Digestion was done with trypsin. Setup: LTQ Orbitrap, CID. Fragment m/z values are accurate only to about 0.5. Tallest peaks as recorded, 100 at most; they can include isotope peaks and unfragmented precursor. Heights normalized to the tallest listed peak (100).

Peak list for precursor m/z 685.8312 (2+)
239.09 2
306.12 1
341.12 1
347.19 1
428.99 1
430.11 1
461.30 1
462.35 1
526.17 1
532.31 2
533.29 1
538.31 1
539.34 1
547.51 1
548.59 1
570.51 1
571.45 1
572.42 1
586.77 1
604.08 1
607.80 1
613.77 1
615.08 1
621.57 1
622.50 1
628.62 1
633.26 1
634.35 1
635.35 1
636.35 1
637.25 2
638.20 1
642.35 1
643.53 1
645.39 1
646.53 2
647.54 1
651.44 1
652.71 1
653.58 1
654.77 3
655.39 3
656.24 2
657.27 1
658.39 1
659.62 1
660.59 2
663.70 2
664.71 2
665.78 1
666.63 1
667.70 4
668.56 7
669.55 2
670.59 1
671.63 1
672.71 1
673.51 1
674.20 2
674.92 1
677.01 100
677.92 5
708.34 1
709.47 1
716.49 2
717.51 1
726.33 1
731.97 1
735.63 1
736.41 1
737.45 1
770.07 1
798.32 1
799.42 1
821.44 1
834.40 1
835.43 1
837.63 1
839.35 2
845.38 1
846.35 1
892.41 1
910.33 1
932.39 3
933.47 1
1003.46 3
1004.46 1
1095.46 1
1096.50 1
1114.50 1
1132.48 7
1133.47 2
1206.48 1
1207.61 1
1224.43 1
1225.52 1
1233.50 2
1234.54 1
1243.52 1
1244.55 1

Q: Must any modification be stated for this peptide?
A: No, nothing to report.

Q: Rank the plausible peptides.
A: HTEASEALANAEK - confident

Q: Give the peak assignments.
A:
precursor-H2O²⁺: 677.01
y11: 1132.48
y10: 1003.46
y9: 932.39
b6: 655.39
y11+i: 1133.47
y12: 1233.50
y5: 532.31
b8: 839.35
y12+i: 1234.54
y10+i: 1004.46
y9+i: 933.47
y5+i: 533.29

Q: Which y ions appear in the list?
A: y5, y9, y10, y11 and y12.

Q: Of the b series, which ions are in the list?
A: b6 and b8.

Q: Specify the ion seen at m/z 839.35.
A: At m/z 839.35 the ion is b8, which denotes the first 8 residues (HTEASEAL), charge 1+.